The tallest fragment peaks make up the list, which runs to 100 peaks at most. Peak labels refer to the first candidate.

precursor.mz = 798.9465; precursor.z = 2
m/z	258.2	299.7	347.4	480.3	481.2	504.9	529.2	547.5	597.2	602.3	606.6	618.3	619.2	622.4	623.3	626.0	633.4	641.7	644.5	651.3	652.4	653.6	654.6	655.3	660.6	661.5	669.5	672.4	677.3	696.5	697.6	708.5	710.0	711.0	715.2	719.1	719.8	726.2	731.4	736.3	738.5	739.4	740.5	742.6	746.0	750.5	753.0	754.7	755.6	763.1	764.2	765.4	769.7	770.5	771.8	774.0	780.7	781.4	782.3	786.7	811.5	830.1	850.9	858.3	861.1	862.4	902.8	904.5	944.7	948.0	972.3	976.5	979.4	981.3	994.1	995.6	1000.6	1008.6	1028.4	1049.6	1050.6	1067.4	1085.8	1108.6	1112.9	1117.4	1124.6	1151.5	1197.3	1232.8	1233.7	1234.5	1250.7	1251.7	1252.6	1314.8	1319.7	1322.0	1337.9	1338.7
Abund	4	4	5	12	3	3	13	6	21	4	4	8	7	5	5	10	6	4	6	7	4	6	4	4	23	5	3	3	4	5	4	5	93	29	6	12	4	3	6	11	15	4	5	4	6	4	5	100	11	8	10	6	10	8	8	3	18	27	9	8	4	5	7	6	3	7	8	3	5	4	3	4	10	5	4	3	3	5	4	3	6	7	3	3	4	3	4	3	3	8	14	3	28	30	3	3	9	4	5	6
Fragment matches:
  547.5 y6
  618.3 y7
  862.4 y9
  480.3 b5
  622.4 b7
  979.4 b10
  1050.6 b11
  1151.5 b12
  1250.7 b13
  529.2 y6-H2O
  1319.7 b14-H2O
  481.2 b5 iso1
Plausible peptides:
#1 ILPGVAALDEATVSVAA (90%)
Modifications: none; Chemical formula: C71H121N17O24; Calculated monoisotopic mass: 1595.8770 Da; Precursor mass error: +0.9 ppm; Backbone bonds with an ion: 7 of 16; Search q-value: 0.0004; Protein match: Phosphoglycerate kinase (KP509_10G078900, A0A8T2TYZ2); Residues: 485-501; Organism: Ceratopteris richardii

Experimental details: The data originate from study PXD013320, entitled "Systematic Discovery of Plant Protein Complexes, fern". The sample material stems from Ceratopteris richardii. Recorded for this sample: run type: fraction series; material: frond extract; extract: native extract, size exclusion chromatography. The protease here was trypsin. Instrument used: Orbitrap Fusion. Expect fragment mass errors of up to 0.5 m/z.